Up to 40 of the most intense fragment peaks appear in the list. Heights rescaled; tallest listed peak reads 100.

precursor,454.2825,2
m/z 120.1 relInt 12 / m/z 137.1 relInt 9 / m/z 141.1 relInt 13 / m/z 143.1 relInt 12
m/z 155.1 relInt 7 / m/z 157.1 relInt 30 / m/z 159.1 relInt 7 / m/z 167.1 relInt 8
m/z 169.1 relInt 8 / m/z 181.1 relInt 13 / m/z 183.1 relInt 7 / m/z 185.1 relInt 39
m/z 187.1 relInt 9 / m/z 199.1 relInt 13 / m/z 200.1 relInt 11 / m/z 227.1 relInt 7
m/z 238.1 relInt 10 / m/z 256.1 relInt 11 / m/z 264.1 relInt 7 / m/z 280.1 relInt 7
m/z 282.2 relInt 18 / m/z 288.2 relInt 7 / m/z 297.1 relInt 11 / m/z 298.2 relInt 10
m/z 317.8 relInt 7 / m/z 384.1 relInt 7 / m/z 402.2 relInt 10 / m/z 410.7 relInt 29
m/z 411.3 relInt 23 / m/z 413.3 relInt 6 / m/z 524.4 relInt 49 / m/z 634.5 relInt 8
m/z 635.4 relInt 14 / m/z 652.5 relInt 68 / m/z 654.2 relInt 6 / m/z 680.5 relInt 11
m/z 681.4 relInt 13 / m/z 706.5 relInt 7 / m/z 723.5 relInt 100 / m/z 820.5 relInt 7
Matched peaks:
  157.1 a2
  167.1 b2-18
  185.1 y1 or b2
  238.1 b3-18
  256.1 b3
  280.1 y2-18
  384.1 b4
  411.3 y3
  524.4 y4
  634.5 y5-18
  635.4 y5-17
  652.5 y5
  723.5 y6
  820.5 y7
Potential peptides:
1) SPAQILLR[Label:13C(6)15N(4)] - 90%
2) SPAQILIR[Label:13C(6)15N(4)] - 5%
PTMs: a heavy SILAC label on R8
Monoisotopic mass: 906.5526 Da
Precursor error: -2.4 ppm
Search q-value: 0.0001
Measured neutral mass: 906.550 Da
Stretches of unproven order: L6-R8

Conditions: The sample derives from Homo sapiens. SILAC-labelled HEK293 Flp-In T-REx cells, siRNA knockdown for 72 h, equal lysate amounts mixed, urea lysis, reduction/alkylation, tryptic in-solution digestion; Vanquish Neo UHPLC coupled to Orbitrap Ascend Tribrid. Recorded for this sample: strain: HEK293 Flp-In T-REx; material: whole cell lysate; medium: SILAC DMEM high glucose with 10% dialyzed FBS; time: 72 h after siRNA transfection; silac mix: TRABD siRNA versus non-targeting siRNA. The protein sample was treated with trypsin for digestion. Acquisition: HCD on Orbitrap Ascend. Fragment m/z values are accurate only to about 0.5.